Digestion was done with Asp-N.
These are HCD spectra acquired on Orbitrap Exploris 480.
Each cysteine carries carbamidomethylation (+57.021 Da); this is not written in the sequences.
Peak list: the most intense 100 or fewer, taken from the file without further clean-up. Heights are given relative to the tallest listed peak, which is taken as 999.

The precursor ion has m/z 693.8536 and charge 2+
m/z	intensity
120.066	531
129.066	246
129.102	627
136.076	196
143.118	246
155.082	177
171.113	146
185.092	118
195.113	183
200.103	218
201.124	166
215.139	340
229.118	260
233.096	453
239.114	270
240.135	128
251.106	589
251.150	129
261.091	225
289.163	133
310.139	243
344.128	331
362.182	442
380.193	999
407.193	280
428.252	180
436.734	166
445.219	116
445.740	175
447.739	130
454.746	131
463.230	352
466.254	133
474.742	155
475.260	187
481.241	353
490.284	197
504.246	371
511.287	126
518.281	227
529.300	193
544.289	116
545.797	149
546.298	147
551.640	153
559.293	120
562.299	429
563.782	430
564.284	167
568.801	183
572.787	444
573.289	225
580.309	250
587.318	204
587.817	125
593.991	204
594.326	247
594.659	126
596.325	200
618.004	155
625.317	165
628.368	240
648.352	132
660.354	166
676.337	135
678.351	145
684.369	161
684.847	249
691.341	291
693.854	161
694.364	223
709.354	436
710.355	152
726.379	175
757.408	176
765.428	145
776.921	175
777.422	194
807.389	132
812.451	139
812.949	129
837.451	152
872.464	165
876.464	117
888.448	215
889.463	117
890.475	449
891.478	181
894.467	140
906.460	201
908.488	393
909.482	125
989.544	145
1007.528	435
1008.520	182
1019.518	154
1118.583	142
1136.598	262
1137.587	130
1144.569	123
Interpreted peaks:
mz,ion
120.066,y(1) +T
251.106,y(2) +M
678.351,y(6)
807.389,y(7) +E
906.460,y(8) +V
1144.569,y(10) +HT
572.787,y(10)++
380.193,b(3) +ELH
481.241,b(4) +T
580.309,b(5) +V
709.354,b(6) +E
837.451,b(7) +K
908.488,b(8) +A
454.746,b(8)++
1136.598,b(10) +VE
568.801,b(10)++
233.096,y(2)-H2O
888.448,y(8)-H2O
445.219,y(8)-NH3++
563.782,y(10)-H2O++
362.182,b(3)-H2O
463.230,b(4)-H2O
562.299,b(5)-H2O
691.341,b(6)-H2O
890.475,b(8)-H2O
445.740,b(8)-H2O++
989.544,b(9)-H2O
1118.583,b(10)-H2O
625.317,b(11)-H2O++
215.139,a(2)
684.847,prec-H2O++
693.854,prec++
143.118,int(AV-CO)
171.113,int(AV)
201.124,int(TV)
229.118,int(VE)
239.114,int(HT)
251.150,int(LH)
261.091,int(EM)
428.252,int(VEKA)
564.284,y(10)-H2O++ isotope
573.289,y(10)++ isotope
710.355,b(6) isotope
891.478,b(8)-H2O isotope
Rank 1: ELHTVEKAVEMT
Confidence: 0.99
Modifications: none; Formula: C59H99N15O21S; Precursor error: +4.7 ppm; Termini: one end was not made by the enzyme